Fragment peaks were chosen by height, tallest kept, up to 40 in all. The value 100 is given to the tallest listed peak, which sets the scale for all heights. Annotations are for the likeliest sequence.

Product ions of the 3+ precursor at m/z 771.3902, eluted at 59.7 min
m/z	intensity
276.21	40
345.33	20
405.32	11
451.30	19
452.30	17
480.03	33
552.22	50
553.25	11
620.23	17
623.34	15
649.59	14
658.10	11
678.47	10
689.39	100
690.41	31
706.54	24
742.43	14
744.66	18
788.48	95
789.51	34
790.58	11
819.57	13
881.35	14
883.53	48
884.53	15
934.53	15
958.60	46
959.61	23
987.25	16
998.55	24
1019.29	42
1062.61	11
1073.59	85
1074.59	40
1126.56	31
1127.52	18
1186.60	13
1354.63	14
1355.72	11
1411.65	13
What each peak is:
y2 276.21
y3 405.32
y4 552.22
y5 689.39
y5^2 345.33
y6 788.48
y7^2 451.30
y8 958.60
y8^2 480.03
y9 1073.59
y10 1186.60
y11^2 658.10
b3 623.34
b5 883.53
b6 998.55
b7 1126.56
b8^2 620.23
b9 1354.63
b10 1411.65
b13^2 881.35
b15^2 1019.29
a4 742.43
b10^2 or y12-18^2 706.54
y4 13C 553.25
y5 13C 690.41
y6 13C 789.51
y8 13C 959.61
y9 13C 1074.59
b7 13C 1127.52
b9 13C 1355.72
ID: (itraq8)-M(ox)NGFIDQIDGIVHFETR (secure)
Modified residues: an iTRAQ 8-plex tag on the N-terminus and oxidation on M1
Precursor mass error: -3.7 ppm
Intensity explained: 87%
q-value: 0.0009
Precursor neutral mass: 2311.149 Da
Stretches of unproven order: M1-G3, F4-I5, T16-R17

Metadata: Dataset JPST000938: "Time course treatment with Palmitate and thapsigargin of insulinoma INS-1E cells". The sample under study is from Rattus rattus. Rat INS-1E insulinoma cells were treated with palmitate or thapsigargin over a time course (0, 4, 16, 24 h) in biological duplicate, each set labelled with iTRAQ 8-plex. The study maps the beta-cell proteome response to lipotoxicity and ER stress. Experimental condition: material: INS-1E insulinoma cells; strain: INS-1E. Digested with trypsin. Which instrument and fragmentation? LTQ Orbitrap Velos and CID. Fragment tolerance: 0.5 m/z.